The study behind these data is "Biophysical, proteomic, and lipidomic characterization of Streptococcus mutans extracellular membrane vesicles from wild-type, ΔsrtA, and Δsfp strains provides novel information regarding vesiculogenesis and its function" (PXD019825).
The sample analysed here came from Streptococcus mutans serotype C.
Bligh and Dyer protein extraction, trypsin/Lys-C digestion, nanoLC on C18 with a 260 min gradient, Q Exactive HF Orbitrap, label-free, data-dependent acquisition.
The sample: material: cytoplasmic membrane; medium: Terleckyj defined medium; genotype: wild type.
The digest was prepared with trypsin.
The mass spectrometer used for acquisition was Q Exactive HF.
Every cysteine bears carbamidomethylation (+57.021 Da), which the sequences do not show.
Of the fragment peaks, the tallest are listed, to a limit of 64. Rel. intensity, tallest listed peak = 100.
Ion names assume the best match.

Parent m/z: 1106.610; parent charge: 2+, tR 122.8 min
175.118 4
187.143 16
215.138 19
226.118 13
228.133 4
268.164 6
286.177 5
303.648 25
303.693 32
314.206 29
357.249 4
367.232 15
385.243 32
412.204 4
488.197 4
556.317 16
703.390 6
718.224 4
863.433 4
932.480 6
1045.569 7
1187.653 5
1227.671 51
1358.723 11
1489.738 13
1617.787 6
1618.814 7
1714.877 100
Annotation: 1714.877: y17, 1227.671: y12, 385.243: b4, 314.206: b3, 215.138: b2, 187.143: a2, 556.317: y5, 367.232: b4-H2O, 226.118: int(PGA), 1358.723: y13, 703.390: y6, 268.164: int(LPG), 175.118: y1, 357.249: a4, 488.197: int(PGAMM), 228.133: int(NL)
Match: TIVALPGAMMPSGGLIFPGNLR (good, 90%)
PTMs: none | Calculated mass: 2211.1908 Da | Share of listed intensity explained: 74% | Cleavages seen: 9 of 21 | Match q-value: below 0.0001 | Protein match: DUF4479 and tRNA-binding domain-containing protein (IGS65_008790, A0AAX1K243) | Neutral mass: 2211.205 Da | Residues the ladder does not order: T1-I2, P6-M9, P11-I16, P18-L21